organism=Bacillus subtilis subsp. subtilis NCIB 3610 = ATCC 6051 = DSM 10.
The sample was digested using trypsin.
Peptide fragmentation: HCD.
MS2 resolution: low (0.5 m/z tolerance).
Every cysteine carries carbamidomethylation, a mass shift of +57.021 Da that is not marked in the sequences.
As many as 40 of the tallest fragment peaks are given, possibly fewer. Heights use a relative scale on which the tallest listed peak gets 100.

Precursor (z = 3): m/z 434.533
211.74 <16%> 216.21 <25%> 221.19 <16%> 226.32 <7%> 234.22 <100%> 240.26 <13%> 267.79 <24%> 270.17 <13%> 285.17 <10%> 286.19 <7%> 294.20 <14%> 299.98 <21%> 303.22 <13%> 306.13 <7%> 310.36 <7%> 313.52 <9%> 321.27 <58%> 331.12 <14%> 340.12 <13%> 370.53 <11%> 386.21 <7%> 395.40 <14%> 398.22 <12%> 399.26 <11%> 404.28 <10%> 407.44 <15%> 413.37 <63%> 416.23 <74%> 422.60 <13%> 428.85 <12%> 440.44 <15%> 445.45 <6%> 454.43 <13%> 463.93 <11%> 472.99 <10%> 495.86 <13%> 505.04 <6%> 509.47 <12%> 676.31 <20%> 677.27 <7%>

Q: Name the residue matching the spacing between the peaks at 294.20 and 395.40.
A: They sit 101.20 apart, and that matches threonine (T) (residue mass 101.05).

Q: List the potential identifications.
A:
- HM[+15.9949]HGFGSHTFK | very high

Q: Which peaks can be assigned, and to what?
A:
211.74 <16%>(b3^2) 216.21 <25%>(unknown) 221.19 <16%>(unknown) 226.32 <7%>(y6^3) 234.22 <100%>(unknown) 240.26 <13%>(b4^2) 267.79 <24%>(unknown) 270.17 <13%>(unknown) 285.17 <10%>(b2) 286.19 <7%>(unknown) 294.20 <14%>(y2) 299.98 <21%>(unknown) 303.22 <13%>(unknown) 306.13 <7%>(unknown) 310.36 <7%>(y5^2) 313.52 <9%>(unknown) 321.27 <58%>(unknown) 331.12 <14%>(unknown) 340.12 <13%>(y9^3) 370.53 <11%>(unknown) 386.21 <7%>(unknown) 395.40 <14%>(y3) 398.22 <12%>(unknown) 399.26 <11%>(unknown) 404.28 <10%>(unknown) 407.44 <15%>(unknown) 413.37 <63%>(unknown) 416.23 <74%>(unknown) 422.60 <13%>(unknown) 428.85 <12%>(prec-H2O^3) 440.44 <15%>(unknown) 445.45 <6%>(b8-H2O^2) 454.43 <13%>(b8^2) 463.93 <11%>(unknown) 472.99 <10%>(unknown) 495.86 <13%>(unknown) 505.04 <6%>(b9^2) 509.47 <12%>(y9^2) 676.31 <20%>(y6) 677.27 <7%>(y6 iso1)